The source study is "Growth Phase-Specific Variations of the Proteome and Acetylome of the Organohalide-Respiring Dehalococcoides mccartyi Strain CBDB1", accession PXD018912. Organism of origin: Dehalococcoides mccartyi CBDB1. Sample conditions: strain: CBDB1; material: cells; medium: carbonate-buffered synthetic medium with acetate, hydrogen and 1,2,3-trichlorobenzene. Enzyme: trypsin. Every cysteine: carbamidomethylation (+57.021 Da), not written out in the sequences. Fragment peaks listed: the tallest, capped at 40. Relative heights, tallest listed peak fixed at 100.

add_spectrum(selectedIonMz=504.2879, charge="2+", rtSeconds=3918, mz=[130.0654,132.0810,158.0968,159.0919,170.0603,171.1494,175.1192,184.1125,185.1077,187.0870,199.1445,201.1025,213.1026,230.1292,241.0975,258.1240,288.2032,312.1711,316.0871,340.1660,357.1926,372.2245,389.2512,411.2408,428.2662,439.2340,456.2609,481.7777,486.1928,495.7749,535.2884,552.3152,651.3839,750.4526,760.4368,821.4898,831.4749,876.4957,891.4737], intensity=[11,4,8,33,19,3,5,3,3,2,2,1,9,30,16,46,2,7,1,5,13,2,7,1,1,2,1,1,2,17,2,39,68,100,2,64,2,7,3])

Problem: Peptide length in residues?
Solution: It has 8 residues.

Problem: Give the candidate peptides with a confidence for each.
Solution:
* WAVVYTIR (very strong, 99%)

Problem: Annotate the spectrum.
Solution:
W immonium 159.09
internal VV-CO 171.15
y1 175.12
internal VV 199.14
a2 230.13
b2 258.12
y2 288.20
b3 357.19
y3-NH3 372.22
y3 389.25
a4 428.27
b4 456.26
precursor-NH3 2+ 495.77
y4-NH3 535.29
y4 552.32
y5 651.38
y6 750.45
y7 821.49

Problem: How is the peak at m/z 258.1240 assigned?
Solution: The ion b2 gives the peak at m/z 258.1240; it corresponds to the first 2 residues (WA), charge 1+.